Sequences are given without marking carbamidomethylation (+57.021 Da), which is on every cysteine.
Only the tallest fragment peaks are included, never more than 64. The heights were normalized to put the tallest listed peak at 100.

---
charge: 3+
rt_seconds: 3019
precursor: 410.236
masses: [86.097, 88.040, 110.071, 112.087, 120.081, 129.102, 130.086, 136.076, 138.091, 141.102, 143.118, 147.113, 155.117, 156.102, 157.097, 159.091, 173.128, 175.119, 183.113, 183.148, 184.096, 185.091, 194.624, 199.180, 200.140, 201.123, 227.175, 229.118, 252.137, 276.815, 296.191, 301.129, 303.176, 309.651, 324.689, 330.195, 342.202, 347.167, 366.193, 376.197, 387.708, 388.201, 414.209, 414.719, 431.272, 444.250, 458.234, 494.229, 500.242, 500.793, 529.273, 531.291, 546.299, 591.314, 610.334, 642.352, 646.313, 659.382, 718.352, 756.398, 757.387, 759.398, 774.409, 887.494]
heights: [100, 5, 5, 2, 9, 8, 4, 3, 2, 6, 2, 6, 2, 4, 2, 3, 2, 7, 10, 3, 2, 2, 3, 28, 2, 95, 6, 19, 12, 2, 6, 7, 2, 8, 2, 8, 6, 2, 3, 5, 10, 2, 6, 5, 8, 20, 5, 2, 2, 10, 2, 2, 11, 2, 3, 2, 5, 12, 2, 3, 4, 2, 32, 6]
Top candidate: DLLLDIDRQK
Probability: 0.99
Molecular formula: C53H93N15O18
Monoisotopic mass: 1227.6823 Da
Explained intensity: 73%
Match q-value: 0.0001
Observed mass: 1227.686 Da
Order not shown by the fragments: D1-L2
Peak assignments: imm(L/I) (86.10) | a2 (201.12) | y6 (774.41) | int(LL-CO) (199.18) | y7^2 (444.25) | b2 (229.12) | y5 (659.38) | y4 (546.30) | y6^2 (387.71) | y8^2 (500.79) | y5^2 (330.20) | y3 (431.27) | y1-H2O (129.10) | int(LL) (227.18) | y7 (887.49) | b3 (342.20) | y1 (147.11) | a1 (88.04) | y6-NH3 (757.39) | y1-NH3 (130.09) | y6-H2O (756.40) | y4-NH3 (529.27) | y2^2 (138.09) | imm(R-NH3) (112.09) | y5-NH3 (642.35) | int(DIDR) (500.24)

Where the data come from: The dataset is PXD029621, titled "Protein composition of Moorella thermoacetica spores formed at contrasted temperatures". Sample: Moorella thermoacetica ATCC 39073. The study asks how sporulation temperature affects the structure and protein composition of Moorella thermoacetica spores. Spores were produced at the optimal (55 °C) or low-limit (45 °C) temperature, and total spore protein extracts were compared by label-free shotgun proteomics on three biological replicates per temperature. Conditions of this sample: strain: ATCC 39073; material: spores; treatment: sporulation at 55 °C; medium: meat liver agar; extract: total spore protein extract. The proteins were cleaved with trypsin. The fragmentation method was HCD, and the measurements were made on Exactive Plus.